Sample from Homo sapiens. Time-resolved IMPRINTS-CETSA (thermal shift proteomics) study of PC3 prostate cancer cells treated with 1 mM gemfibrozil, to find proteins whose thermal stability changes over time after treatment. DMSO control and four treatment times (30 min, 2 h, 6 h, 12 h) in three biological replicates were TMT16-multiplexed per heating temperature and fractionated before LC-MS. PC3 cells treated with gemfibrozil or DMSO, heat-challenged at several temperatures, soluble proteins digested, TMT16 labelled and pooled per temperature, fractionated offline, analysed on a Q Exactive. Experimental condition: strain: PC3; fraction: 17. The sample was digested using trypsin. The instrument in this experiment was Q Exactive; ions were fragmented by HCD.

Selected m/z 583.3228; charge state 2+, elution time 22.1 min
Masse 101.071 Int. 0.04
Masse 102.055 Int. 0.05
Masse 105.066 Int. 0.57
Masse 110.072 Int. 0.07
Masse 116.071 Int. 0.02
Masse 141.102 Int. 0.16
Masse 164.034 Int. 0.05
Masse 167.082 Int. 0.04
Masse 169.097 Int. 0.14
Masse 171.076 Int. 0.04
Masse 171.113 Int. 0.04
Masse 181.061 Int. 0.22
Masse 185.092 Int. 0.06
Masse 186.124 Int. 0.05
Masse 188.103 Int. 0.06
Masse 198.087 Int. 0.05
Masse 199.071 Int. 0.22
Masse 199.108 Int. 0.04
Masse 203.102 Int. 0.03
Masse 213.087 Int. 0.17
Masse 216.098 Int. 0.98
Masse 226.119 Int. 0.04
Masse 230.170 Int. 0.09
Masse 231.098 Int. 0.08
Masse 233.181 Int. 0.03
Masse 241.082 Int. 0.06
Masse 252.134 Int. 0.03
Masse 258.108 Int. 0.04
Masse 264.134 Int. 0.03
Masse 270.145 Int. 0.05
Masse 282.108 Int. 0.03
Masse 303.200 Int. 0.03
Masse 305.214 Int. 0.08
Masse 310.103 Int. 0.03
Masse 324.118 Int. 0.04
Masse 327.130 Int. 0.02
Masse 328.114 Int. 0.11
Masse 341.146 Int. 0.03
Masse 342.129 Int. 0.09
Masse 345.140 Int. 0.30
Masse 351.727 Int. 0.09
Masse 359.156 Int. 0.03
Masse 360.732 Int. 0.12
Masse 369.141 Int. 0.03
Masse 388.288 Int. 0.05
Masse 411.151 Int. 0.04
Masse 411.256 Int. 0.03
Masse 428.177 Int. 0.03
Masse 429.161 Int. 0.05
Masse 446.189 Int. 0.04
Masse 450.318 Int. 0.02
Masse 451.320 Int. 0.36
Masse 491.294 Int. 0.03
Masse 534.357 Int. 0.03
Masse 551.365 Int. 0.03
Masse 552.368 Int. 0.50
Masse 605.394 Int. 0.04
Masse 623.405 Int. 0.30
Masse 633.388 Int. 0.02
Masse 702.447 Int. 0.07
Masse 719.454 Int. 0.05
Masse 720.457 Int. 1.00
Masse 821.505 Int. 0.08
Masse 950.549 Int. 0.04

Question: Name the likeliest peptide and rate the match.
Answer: SQETPATK[+304.2071] 99%

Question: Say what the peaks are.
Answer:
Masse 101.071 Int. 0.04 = Imm-Q
Masse 102.055 Int. 0.05 = Imm-E
Masse 105.066 Int. 0.57 = none
Masse 110.072 Int. 0.07 = none
Masse 116.071 Int. 0.02 = none
Masse 141.102 Int. 0.16 = internal PA-28
Masse 164.034 Int. 0.05 = none
Masse 167.082 Int. 0.04 = none
Masse 169.097 Int. 0.14 = internal PA
Masse 171.076 Int. 0.04 = none
Masse 171.113 Int. 0.04 = internal TP-28
Masse 181.061 Int. 0.22 = none
Masse 185.092 Int. 0.06 = none
Masse 186.124 Int. 0.05 = none
Masse 188.103 Int. 0.06 = a2
Masse 198.087 Int. 0.05 = b2-18
Masse 199.071 Int. 0.22 = b2-17
Masse 199.108 Int. 0.04 = internal TP
Masse 203.102 Int. 0.03 = internal ET-28
Masse 213.087 Int. 0.17 = internal ET-18
Masse 216.098 Int. 0.98 = b2
Masse 226.119 Int. 0.04 = none
Masse 230.170 Int. 0.09 = none
Masse 231.098 Int. 0.08 = internal ET
Masse 233.181 Int. 0.03 = none
Masse 241.082 Int. 0.06 = none
Masse 252.134 Int. 0.03 = internal TPA-18
Masse 258.108 Int. 0.04 = internal QE
Masse 264.134 Int. 0.03 = none
Masse 270.145 Int. 0.05 = internal TPA
Masse 282.108 Int. 0.03 = none
Masse 303.200 Int. 0.03 = none
Masse 305.214 Int. 0.08 = cleaved tag
Masse 310.103 Int. 0.03 = none
Masse 324.118 Int. 0.04 = none
Masse 327.130 Int. 0.02 = b3-18
Masse 328.114 Int. 0.11 = b3-17
Masse 341.146 Int. 0.03 = internal QET-18
Masse 342.129 Int. 0.09 = none
Masse 345.140 Int. 0.30 = b3
Masse 351.727 Int. 0.09 = y4-18^2
Masse 359.156 Int. 0.03 = internal QET
Masse 360.732 Int. 0.12 = y4^2
Masse 369.141 Int. 0.03 = none
Masse 388.288 Int. 0.05 = none
Masse 411.151 Int. 0.04 = none
Masse 411.256 Int. 0.03 = y5^2
Masse 428.177 Int. 0.03 = b4-18
Masse 429.161 Int. 0.05 = b4-17
Masse 446.189 Int. 0.04 = b4
Masse 450.318 Int. 0.02 = none
Masse 451.320 Int. 0.36 = y1
Masse 491.294 Int. 0.03 = none
Masse 534.357 Int. 0.03 = y2-18
Masse 551.365 Int. 0.03 = none
Masse 552.368 Int. 0.50 = y2
Masse 605.394 Int. 0.04 = y3-18
Masse 623.405 Int. 0.30 = y3
Masse 633.388 Int. 0.02 = none
Masse 702.447 Int. 0.07 = y4-18
Masse 719.454 Int. 0.05 = none
Masse 720.457 Int. 1.00 = y4
Masse 821.505 Int. 0.08 = y5
Masse 950.549 Int. 0.04 = y6